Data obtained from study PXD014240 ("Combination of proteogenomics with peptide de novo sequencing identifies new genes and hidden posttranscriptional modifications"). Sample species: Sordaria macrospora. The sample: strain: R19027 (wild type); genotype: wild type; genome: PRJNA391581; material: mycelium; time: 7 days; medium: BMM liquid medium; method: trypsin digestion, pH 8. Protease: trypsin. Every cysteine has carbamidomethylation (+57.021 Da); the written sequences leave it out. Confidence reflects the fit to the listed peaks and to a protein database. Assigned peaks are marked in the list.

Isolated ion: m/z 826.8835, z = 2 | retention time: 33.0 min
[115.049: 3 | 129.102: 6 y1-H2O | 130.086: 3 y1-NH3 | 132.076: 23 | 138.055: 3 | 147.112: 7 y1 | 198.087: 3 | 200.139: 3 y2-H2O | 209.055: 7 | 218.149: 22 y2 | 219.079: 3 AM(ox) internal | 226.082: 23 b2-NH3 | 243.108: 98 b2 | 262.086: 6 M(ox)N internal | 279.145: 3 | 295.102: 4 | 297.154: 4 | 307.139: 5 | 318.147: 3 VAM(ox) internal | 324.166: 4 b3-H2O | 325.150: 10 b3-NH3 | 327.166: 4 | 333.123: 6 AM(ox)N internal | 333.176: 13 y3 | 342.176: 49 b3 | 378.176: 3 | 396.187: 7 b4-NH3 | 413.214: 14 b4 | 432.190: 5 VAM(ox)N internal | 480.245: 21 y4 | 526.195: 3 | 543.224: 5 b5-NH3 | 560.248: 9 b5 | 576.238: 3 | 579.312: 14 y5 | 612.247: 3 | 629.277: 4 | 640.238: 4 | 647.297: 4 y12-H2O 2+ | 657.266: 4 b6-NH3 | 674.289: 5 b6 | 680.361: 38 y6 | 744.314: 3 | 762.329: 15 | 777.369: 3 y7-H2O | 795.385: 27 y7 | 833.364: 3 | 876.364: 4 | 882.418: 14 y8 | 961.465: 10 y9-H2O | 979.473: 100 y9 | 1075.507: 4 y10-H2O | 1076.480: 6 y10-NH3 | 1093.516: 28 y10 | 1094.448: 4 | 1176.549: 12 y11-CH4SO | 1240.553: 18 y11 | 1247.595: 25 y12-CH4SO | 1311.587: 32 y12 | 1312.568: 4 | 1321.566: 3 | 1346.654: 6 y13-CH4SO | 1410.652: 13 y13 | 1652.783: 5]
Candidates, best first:
1) NQVAM(ox)NPSN(deam)TVFDAK	almost certain
Molecular formula: C69H109N19O26S; Error: +0.8 ppm; Intensity explained: 85%; Cleavages seen: 13 of 14; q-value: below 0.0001; Protein match: Heat shock protein 70 (SMACR_08900, A0A8S8ZGZ7); Residues: 55-69